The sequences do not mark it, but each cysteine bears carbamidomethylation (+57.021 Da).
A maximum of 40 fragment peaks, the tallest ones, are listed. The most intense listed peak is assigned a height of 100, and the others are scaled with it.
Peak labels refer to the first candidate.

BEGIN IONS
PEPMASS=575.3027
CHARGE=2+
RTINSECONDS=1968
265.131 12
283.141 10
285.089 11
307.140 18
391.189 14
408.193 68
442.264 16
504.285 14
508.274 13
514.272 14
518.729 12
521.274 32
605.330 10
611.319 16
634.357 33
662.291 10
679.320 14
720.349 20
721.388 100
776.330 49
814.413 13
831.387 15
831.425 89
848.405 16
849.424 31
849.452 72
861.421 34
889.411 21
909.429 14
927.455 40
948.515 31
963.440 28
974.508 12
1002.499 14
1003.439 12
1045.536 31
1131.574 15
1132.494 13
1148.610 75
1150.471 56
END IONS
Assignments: y2 +CK (307.140) | y3 +T (408.193) | y4 +I (521.274) | y5 +L (634.357) | y6 +S (721.388) | y7 +Q (849.452) | y8 +V (948.515) | b3-H2O (283.141) | b6-H2O (611.319) | internal QSLI (442.264)
Suggested sequence: NSVQSLITCK (0.99)
Modified residues: only the fixed ones; Chemical formula: C47H84N14O17S; Share of listed intensity explained: 35%; Bonds covered: 7 of 9; Order not shown by the fragments: N1-S2, C9-K10

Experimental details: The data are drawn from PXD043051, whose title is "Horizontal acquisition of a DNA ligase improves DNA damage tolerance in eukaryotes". Species of origin: Adineta vaga. Conditions of this sample: material: whole animal soluble protein extract. Enzyme used for proteolysis: trypsin. Recorded on timsTOF Pro.